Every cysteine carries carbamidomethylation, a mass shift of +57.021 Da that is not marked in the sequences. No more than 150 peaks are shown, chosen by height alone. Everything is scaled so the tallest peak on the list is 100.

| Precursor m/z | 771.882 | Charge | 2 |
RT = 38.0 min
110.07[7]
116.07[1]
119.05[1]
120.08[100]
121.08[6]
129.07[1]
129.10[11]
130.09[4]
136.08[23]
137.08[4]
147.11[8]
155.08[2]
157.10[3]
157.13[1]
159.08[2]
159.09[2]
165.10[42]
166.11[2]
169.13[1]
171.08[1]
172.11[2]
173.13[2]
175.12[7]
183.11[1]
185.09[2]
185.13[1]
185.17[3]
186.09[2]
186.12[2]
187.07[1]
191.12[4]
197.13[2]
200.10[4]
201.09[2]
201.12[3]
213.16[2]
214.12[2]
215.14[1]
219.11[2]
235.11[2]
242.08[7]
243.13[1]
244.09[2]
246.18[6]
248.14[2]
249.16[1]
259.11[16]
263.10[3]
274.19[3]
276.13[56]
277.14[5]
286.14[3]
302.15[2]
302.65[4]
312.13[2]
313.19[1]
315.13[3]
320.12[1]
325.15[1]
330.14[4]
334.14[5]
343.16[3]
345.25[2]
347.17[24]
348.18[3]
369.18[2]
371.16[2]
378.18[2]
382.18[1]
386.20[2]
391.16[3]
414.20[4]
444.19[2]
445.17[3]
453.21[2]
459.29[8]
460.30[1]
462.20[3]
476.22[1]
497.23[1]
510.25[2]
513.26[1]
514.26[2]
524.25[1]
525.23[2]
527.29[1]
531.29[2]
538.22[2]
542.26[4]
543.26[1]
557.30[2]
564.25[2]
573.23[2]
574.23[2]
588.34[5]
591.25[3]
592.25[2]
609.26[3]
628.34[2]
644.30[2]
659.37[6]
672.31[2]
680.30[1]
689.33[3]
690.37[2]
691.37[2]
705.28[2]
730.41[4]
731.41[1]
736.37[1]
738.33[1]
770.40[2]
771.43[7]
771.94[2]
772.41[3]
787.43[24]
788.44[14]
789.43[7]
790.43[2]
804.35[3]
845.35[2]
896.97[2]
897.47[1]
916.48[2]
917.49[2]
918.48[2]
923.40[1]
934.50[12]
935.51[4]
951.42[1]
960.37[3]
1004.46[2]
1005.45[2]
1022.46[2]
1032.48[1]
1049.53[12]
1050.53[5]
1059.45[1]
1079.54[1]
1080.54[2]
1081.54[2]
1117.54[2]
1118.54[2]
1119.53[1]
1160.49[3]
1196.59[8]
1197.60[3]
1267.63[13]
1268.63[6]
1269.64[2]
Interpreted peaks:
y_1 +K	147.11
y_2 +V	246.18
y_3 +V	345.25
y_4 +N	459.29
y_5 +E	588.34
y_6 +A	659.37
y_7 +A	730.41
y_8 +G	787.43
y_9 +F	934.50
y_10 +D	1049.53
y_11 +F	1196.59
y_12 +A	1267.63
b_2 +FQ	276.13
b_3 +A	347.17
y_1-H2O	129.10
y_1-NH3	130.09
b_2-NH3	259.11
b_3-NH3	330.14
b_6-H2O	738.33
a_2	248.14
internal-GA	129.07
internal-QA-CO	172.11
internal-NV-CO	186.12
internal-AF-CO	191.12
internal-QA	200.10
internal-AE	201.09
internal-NV	214.12
internal-AF	219.11
internal-FD-CO	235.11
internal-EN	244.09
internal-FD	263.10
internal-NVV	313.19
internal-AEN	315.13
internal-DFG	320.12
internal-AFD	334.14
internal-DFGA	391.16
internal-AENV	414.20
internal-QAFD	462.20
imm F	120.08
imm F 13C	121.08
b_2 13C	277.14
b_3 13C	348.18
y_4 13C	460.30
y_7 13C	731.41
y_8 13C	788.44
y_8 13C2	789.43
y_8 13C3	790.43
y_9 13C	935.51
y_10 13C	1050.53
y_11 13C	1197.60
y_12 13C	1268.63
y_12 13C2	1269.64
Peptide matches:
1. FQAFDFGAAENVVK: secure
Modifications: none | Elemental formula: C72H103N17O21 | Calculated mass: 1541.7514 Da | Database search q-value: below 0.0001 | Residues the ladder does not order: F1-Q2

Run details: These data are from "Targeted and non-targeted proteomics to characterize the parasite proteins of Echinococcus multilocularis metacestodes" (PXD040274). Species sampled: Echinococcus multilocularis. Recorded for this sample: material: metacestode vesicle tissue; method: nanoLC C18, Q Exactive, data-dependent label-free. Proteins were proteolysed with trypsin. Ions fragmented via HCD.